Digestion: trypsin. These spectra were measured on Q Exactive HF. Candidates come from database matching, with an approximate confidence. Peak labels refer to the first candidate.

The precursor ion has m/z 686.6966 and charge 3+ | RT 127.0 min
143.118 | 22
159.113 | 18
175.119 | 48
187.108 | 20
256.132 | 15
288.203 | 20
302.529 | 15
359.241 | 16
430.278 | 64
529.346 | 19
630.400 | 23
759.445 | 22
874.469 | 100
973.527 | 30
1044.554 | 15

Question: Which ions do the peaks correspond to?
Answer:
| m/z | ion |
|---|---|
| 159.113 | a2 |
| 175.119 | y1 |
| 187.108 | b2 |
| 256.132 | b3-H2O |
| 288.203 | y2 |
| 359.241 | y3 |
| 430.278 | y4 |
| 529.346 | y5 |
| 630.400 | y6 |
| 874.469 | y8 |
| 973.527 | y9 |

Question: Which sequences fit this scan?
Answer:
  VSSVDAEALAAAVDETVAALR, 99%

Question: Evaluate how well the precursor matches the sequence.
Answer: Using the theoretical m/z of 686.6953, one obtains an error of +1.9 ppm.

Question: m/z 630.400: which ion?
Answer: m/z 630.400 represents y6, namely the last 6 residues (TVAALR), charge 1+.